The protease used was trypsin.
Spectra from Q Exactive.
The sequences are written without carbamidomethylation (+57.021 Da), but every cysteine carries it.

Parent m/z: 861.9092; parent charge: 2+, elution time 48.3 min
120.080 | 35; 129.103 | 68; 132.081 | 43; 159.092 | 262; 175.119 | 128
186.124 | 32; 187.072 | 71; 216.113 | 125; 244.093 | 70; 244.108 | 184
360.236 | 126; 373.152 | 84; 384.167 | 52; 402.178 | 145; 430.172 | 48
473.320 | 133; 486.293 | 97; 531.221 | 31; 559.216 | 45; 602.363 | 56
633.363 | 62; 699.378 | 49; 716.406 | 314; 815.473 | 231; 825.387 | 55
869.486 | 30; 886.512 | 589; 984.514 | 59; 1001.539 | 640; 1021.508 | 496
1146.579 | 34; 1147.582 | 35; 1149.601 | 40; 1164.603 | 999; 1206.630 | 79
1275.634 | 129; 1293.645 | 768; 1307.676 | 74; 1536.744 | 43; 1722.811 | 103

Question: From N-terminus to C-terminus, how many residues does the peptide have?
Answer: Its length is 15 residues.

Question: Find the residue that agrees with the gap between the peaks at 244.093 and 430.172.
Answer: Between the peaks lies a gap of 186.079, matching tryptophan (W), for which the residue mass is 186.079.

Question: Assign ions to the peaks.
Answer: 175.119 y1 +R, 360.236 y3 +GK, 473.320 y4 +I, 602.363 y5 +E, 716.406 y6 +N, 815.473 y7 +V, 886.512 y8 +A, 1001.539 y9 +D, 1164.603 y10 +Y, 1293.645 y11 +E, 1536.744 y13 +GW, 187.072 b2 +GE, 244.093 b3 +G, 430.172 b4 +W, 559.216 b5 +E, 699.378 y6-NH3, 869.486 y8-NH3, 984.514 y9-NH3, 1147.582 y10-NH3, 1275.634 y11-H2O, 402.178 a4, 531.221 a5, 1722.811 p, 186.124 internal GK, 216.113 internal GW-CO, 244.108 internal GW, 373.152 internal EGW, 159.092 imm W

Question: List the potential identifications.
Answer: GEGWEYDAVNEIGKR
Chance of being right: 0.99

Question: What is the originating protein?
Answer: ABC transporter, substrate-binding protein, family 3 (TPHV1_150011, A0A0B7GR98, Treponema phagedenis), residues 61 to 75.